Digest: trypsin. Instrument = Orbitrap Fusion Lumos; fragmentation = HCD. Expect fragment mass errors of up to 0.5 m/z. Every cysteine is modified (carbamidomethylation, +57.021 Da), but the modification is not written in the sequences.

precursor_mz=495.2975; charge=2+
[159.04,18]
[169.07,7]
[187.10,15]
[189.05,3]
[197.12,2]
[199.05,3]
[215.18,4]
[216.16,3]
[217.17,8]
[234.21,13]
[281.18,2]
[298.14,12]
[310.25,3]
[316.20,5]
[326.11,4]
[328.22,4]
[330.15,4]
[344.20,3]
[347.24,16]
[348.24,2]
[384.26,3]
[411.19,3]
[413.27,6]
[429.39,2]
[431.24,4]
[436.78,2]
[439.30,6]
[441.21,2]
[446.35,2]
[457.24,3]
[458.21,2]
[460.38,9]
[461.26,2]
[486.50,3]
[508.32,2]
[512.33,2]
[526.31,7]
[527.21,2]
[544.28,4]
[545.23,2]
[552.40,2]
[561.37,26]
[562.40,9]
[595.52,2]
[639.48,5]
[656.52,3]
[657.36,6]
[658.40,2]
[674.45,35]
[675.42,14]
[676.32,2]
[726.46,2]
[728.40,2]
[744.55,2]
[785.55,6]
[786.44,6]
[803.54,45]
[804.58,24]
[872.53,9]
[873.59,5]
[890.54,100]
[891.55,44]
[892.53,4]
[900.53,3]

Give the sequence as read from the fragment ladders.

Precursor m/z 495.2975 at 2+ works out to 988.580 Da neutral mass.

The y series is read from the C-terminus and starts from water plus a proton (19.018):
y2 234.21: +215.19 = possibly K/Q + S, or N + T (order not shown)
y3 347.24: +113.03 = L/I
y4 460.38: +113.14 = L/I
y5 561.37: +100.99 = T
y6 674.45: +113.08 = L/I
y7 803.54: +129.09 = E
y8 890.54: +87.00 = S
From: last y ion; to: whole peptide (MH+); difference: 99.05 = V

For the b series, read from the N-terminus and start from a proton (1.007):
b 187.10: +186.09 = possibly W, or A + D, or E + G, or S + V (order not shown)
b 316.20: +129.10 = E

So far the sequence reads VSELTLL[215.19], with masses in place of the unread parts. Each L may be isoleucine.

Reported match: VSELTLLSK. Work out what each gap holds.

- SK: calculated 215.127, observed 215.19
The peptide's calculated mass is 988.580 Da.

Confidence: near certain, 99%
Peaks accounted for:
159.04  a2
169.07  b2-H2O
187.10  b2
217.17  y2-NH3
234.21  y2
298.14  b3-H2O
316.20  b3
330.15  y3-NH3
347.24  y3
411.19  b4-H2O
460.38  y4
461.26  y4 13C
512.33  b5-H2O
544.28  y5-NH3
545.23  y5-NH3 13C
561.37  y5
562.40  y5 13C
656.52  y6-H2O
657.36  y6-NH3
658.40  y6-NH3 13C
674.45  y6
675.42  y6 13C
785.55  y7-H2O
803.54  y7
804.58  y7 13C
872.53  y8-H2O
890.54  y8
891.55  y8 13C